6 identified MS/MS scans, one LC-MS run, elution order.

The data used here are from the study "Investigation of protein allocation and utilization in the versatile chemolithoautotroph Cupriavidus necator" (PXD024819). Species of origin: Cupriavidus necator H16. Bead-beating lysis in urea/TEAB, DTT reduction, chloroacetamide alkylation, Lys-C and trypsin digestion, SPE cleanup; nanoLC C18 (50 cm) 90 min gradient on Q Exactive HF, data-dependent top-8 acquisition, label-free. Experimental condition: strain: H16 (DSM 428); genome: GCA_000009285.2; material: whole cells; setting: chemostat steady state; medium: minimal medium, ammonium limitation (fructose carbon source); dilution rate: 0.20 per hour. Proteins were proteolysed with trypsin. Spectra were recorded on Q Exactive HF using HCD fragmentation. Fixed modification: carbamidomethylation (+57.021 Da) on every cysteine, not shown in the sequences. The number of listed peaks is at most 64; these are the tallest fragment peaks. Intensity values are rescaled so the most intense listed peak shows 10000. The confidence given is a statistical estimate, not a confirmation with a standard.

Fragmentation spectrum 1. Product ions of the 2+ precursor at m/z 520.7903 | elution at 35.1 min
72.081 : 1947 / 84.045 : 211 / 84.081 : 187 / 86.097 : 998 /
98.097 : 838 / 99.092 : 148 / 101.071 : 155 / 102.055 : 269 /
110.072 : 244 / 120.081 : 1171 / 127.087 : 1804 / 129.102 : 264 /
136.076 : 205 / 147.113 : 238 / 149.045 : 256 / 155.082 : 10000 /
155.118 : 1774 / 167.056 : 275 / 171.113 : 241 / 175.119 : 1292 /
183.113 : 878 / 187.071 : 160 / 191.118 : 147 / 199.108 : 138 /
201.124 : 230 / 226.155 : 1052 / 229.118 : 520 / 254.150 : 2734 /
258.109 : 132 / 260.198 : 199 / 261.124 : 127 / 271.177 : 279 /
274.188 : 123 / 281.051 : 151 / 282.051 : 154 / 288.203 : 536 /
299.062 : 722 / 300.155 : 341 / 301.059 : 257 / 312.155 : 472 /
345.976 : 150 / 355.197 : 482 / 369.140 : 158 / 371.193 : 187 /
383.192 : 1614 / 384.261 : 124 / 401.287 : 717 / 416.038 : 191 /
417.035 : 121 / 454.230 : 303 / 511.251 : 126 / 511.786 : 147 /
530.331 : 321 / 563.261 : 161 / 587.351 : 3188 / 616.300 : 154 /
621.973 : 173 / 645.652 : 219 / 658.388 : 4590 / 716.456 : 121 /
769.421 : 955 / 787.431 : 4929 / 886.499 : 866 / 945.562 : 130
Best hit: [Delta:H(2)C(2)]-AGVEAGEIIR
Assignment confidence: 0.90
Annotated peaks: 175.119 -> y1 +R, 288.203 -> y2 +I, 401.287 -> y3 +I, 530.331 -> y4 +E, 587.351 -> y5 +G, 658.388 -> y6 +A, 787.431 -> y7 +E, 886.499 -> y8 +V, 155.082 -> b2 +[Delta:H(2)C(2)]-AG, 254.150 -> b3 +V, 383.192 -> b4 +E, 454.230 -> b5 +A, 511.251 -> b6 +G, 271.177 -> y2-17, 384.261 -> y3-17, 769.421 -> y7-18, 127.087 -> a2, 226.155 -> a3, 355.197 -> a4, 511.786 -> precursor-18(2+), 187.071 -> internal GE, 201.124 -> internal VE-28, 229.118 -> internal VE, 258.109 -> internal EAG, 300.155 -> internal VEA, 371.193 -> internal AGEI, 72.081 -> imm V, 84.045 -> imm E-18, 86.097 -> imm L/I, 102.055 -> imm E

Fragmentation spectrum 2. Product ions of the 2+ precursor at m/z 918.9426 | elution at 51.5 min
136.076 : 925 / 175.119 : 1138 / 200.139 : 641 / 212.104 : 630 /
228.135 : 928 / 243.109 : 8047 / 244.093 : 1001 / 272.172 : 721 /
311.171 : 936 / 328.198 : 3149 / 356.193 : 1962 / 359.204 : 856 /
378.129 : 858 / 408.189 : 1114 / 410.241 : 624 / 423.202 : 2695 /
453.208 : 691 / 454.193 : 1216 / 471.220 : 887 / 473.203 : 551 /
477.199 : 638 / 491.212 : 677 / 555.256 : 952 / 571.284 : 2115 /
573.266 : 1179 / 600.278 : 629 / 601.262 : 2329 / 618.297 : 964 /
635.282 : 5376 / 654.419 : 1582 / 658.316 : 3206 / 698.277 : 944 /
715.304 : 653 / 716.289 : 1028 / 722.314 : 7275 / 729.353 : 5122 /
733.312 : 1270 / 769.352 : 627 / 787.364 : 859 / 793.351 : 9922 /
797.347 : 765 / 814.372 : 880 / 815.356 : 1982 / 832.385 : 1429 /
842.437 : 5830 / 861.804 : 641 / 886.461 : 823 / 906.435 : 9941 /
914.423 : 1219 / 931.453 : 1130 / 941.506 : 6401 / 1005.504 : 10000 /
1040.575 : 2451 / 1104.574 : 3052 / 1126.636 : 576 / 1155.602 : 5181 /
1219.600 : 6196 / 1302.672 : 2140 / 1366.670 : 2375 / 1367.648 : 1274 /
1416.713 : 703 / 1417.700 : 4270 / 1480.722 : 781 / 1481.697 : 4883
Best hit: AGNLN[Deamidated]FDVVIASPDTM[Oxidation]R
Assignment confidence: 0.99
Annotated peaks: 175.119 -> y1 +R, 423.202 -> y3 +TM[Oxidation], 635.282 -> y5 +PD, 722.314 -> y6 +S, 793.351 -> y7 +A, 906.435 -> y8 +I, 1005.504 -> y9 +V, 1104.574 -> y10 +V, 1219.600 -> y11 +D, 1366.670 -> y12 +F, 1481.697 -> y13 +N[Deamidated], 243.109 -> b3 +AGN, 356.193 -> b4 +L, 471.220 -> b5 +N[Deamidated], 733.312 -> b7 +FD, 832.385 -> b8 +V, 931.453 -> b9 +V, 359.204 -> y3-64, 571.284 -> y5-64, 658.316 -> y6-64, 729.353 -> y7-64, 842.437 -> y8-64, 941.506 -> y9-64, 1040.575 -> y10-64, 1155.602 -> y11-64, 1302.672 -> y12-64, 1417.700 -> y13-64, 453.208 -> b5-18, 454.193 -> b5-17, 600.278 -> b6-18, 601.262 -> b6-17, 715.304 -> b7-18, 716.289 -> b7-17, 814.372 -> b8-18, 815.356 -> b8-17, 914.423 -> b9-17, 328.198 -> a4, 200.139 -> internal NL-28, 228.135 -> internal NL, 378.129 -> internal N[Deamidated]FD, 477.199 -> internal N[Deamidated]FDV, 491.212 -> internal LN[Deamidated]FD

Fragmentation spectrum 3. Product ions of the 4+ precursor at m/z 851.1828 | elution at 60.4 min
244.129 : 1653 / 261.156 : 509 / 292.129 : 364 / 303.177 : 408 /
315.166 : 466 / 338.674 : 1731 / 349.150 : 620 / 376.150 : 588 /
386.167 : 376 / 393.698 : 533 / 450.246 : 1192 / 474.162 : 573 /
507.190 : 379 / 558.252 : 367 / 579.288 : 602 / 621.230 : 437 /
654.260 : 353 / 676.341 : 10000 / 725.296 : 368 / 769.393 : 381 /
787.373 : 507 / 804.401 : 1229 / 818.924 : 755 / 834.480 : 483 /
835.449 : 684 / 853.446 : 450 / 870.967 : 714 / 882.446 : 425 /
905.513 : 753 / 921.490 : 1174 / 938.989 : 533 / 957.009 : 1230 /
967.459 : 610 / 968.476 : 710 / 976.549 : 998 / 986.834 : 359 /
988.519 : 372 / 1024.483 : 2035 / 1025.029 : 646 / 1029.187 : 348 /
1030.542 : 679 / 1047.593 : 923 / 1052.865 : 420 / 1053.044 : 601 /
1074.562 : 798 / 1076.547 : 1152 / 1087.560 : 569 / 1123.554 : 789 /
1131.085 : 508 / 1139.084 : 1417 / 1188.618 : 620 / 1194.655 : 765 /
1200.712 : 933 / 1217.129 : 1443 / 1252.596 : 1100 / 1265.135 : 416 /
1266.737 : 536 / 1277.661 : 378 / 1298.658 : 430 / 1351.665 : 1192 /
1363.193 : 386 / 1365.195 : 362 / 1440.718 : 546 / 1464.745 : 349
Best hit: TAAAQDITVKLDDELVDHLVEVGYQPEFGAR as its M+2 isotope
Assignment confidence: 0.99
Annotated peaks: 303.177 -> y3 +GAR, 450.246 -> y4 +F, 579.288 -> y5 +E, 676.341 -> y6 +P, 338.674 -> y6(2+), 804.401 -> y7 +Q, 967.459 -> y8 +Y, 1024.483 -> y9 +G, 1123.554 -> y10 +V, 1252.596 -> y11 +E, 1351.665 -> y12 +V, 1464.745 -> y13 +L, 1265.135 -> y22(2+), 1365.195 -> y24(2+) +TV, 1029.187 -> y27(3+) +QDI, 1052.865 -> y28(3+) +A, 1076.547 -> y29(3+) +A, 244.129 -> b3 +TAA, 315.166 -> b4 +A, 558.252 -> b6 +QD, 1025.029 -> b19(2+), 1074.562 -> b20(2+) +V, 1139.084 -> b21(2+) +E, 1188.618 -> b22(2+) +V, 1217.129 -> b23(2+) +G, 1298.658 -> b24(2+) +Y, 787.373 -> y7-17, 393.698 -> y7-18(2+), 853.446 -> b9-18, 292.129 -> internal YQ, 349.150 -> internal GYQ, 386.167 -> internal AAQD

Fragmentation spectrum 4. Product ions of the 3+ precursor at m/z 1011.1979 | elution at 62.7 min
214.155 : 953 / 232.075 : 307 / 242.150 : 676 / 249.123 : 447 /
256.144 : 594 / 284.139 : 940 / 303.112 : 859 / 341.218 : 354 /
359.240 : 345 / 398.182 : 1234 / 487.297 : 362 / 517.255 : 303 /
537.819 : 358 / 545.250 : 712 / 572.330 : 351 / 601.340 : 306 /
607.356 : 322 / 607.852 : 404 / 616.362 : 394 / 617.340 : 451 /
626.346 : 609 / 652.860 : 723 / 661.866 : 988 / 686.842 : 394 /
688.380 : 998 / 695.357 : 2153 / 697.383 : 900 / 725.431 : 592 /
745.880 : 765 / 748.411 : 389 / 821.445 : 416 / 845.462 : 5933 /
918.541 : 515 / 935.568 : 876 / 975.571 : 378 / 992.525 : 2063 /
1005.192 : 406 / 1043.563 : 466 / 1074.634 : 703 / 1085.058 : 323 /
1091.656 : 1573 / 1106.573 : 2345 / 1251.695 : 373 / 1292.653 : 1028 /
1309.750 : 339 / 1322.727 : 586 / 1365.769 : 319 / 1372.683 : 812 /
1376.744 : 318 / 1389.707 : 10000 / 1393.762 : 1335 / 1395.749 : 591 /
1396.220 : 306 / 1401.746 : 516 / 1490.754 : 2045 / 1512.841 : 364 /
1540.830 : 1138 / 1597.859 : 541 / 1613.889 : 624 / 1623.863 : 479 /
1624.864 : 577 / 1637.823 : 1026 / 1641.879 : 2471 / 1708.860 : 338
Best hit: QIVVREPIGVCAAFTPWNFPFNQAIR as its M+1 isotope
Assignment confidence: 0.99
Annotated peaks: 359.240 -> y3 +AIR, 487.297 -> y4 +Q, 601.340 -> y5 +N, 748.411 -> y6 +F, 845.462 -> y7 +P, 992.525 -> y8 +F, 1106.573 -> y9 +N, 1292.653 -> y10 +W, 1389.707 -> y11 +P, 695.357 -> y11(2+), 1490.754 -> y12 +T, 745.880 -> y12(2+), 1637.823 -> y13 +F, 1708.860 -> y14 +A, 242.150 -> b2 +QI, 341.218 -> b3 +V, 725.431 -> b6 +VRE, 935.568 -> b8 +PI, 1091.656 -> b10 +GV, 1251.695 -> b11 +C, 626.346 -> b11(2+), 1322.727 -> b12 +A, 661.866 -> b12(2+), 1393.762 -> b13 +A, 697.383 -> b13(2+), 1540.830 -> b14 +F, 1641.879 -> b15 +T, 821.445 -> b15(2+), 1372.683 -> y11-17, 686.842 -> y11-17(2+), 918.541 -> b8-17, 975.571 -> b9-17, 1074.634 -> b10-17, 537.819 -> b10-17(2+), 617.340 -> b11-18(2+), 652.860 -> b12-18(2+), 1376.744 -> b13-17, 688.380 -> b13-18(2+), 1623.863 -> b15-18, 1624.864 -> b15-17, 1085.058 -> b19-17(2+), 214.155 -> a2, 1365.769 -> a13, 1512.841 -> a14, 1613.889 -> a15, 1005.192 -> precursor-17(3+), 232.075 -> internal CA, 249.123 -> internal FT, 256.144 -> internal PW-28, 284.139 -> internal PW, 303.112 -> internal CAA, 398.182 -> internal PWN, 545.250 -> internal PWNF

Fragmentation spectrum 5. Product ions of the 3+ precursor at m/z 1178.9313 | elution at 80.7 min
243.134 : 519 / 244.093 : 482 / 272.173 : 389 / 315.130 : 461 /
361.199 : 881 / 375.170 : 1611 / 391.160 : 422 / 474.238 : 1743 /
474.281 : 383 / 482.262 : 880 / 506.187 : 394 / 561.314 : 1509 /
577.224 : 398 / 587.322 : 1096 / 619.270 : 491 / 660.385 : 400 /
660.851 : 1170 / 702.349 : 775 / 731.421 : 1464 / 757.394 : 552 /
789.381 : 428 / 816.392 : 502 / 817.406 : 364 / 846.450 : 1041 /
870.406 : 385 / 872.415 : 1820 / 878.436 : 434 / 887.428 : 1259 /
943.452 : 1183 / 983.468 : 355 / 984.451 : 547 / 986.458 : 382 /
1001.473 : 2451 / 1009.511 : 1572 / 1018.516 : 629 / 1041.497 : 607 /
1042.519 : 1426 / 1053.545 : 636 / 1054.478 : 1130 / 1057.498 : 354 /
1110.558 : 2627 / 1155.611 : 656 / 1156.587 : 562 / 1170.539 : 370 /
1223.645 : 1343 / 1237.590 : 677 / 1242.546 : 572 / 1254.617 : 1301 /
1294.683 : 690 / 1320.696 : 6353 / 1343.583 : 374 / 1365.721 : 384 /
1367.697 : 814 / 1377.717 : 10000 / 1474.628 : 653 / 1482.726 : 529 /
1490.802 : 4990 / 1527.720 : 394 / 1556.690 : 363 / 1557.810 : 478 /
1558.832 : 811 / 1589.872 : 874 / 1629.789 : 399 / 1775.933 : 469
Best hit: NLM[Oxidation]VLDGGANPGVLDFQDAVIGPITYDAVSLWR as its M+2 isotope
Assignment confidence: 0.98
Annotated peaks: 361.199 -> y2 +WR, 474.281 -> y3 +L, 561.314 -> y4 +S, 660.385 -> y5 +V, 731.421 -> y6 +A, 846.450 -> y7 +D, 1009.511 -> y8 +Y, 1110.558 -> y9 +T, 1223.645 -> y10 +I, 1320.696 -> y11 +P, 660.851 -> y11(2+), 1377.717 -> y12 +G, 1490.802 -> y13 +I, 1589.872 -> y14 +V, 1775.933 -> y16 +DA, 1053.545 -> y30(3+), 375.170 -> b3 +NLM[Oxidation], 474.238 -> b4 +V, 587.322 -> b5 +L, 702.349 -> b6 +D, 816.392 -> b8 +GG, 887.428 -> b9 +A, 1001.473 -> b10 +N, 1254.617 -> b13 +PGV, 1367.697 -> b14 +L, 1482.726 -> b15 +D, 1629.789 -> b16 +F, 870.406 -> b9-17, 983.468 -> b10-18, 984.451 -> b10-17, 1237.590 -> b13-17, 244.093 -> internal QD, 315.130 -> internal QDA, 391.160 -> internal DFQ, 482.262 -> internal PGVLD, 506.187 -> internal DFQD

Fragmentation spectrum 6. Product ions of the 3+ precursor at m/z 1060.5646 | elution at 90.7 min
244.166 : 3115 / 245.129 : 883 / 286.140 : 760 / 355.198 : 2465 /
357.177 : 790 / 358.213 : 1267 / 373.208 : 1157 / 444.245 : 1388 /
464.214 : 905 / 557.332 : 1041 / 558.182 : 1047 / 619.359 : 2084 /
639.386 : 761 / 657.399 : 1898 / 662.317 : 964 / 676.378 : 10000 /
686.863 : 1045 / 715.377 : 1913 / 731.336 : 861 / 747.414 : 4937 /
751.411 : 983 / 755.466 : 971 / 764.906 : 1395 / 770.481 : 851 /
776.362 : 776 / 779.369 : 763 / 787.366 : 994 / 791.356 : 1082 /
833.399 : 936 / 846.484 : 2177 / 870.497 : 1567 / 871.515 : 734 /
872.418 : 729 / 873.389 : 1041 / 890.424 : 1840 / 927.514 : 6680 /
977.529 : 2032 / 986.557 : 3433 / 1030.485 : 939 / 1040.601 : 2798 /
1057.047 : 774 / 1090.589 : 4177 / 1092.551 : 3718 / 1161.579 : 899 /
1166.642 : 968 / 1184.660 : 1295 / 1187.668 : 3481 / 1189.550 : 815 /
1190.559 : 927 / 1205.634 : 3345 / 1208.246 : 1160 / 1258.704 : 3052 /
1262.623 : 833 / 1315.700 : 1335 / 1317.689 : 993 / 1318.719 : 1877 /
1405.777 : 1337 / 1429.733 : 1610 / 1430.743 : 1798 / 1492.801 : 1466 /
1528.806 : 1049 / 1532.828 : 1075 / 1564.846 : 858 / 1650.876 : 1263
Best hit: LPFISVLTDPTMGGVSASFAFLGDVVIAEPK as its M+1 isotope
Assignment confidence: 0.98
Annotated peaks: 244.166 -> y2 +PK, 373.208 -> y3 +E, 444.245 -> y4 +A, 557.332 -> y5 +I, 755.466 -> y7 +VV, 870.497 -> y8 +D, 927.514 -> y9 +G, 1040.601 -> y10 +L, 1187.668 -> y11 +F, 1258.704 -> y12 +A, 1405.777 -> y13 +F, 1492.801 -> y14 +S, 1650.876 -> y16 +SA, 358.213 -> b3 +LPF, 657.399 -> b6 +ISV, 770.481 -> b7 +L, 986.557 -> b9 +TD, 1184.660 -> b11 +PT, 1315.700 -> b12 +M, 1429.733 -> b14 +GG, 1528.806 -> b15 +V, 355.198 -> y3-18, 639.386 -> b6-18, 1166.642 -> b11-18, 245.129 -> internal PF, 286.140 -> internal LGD, 1430.743 -> b14 M+1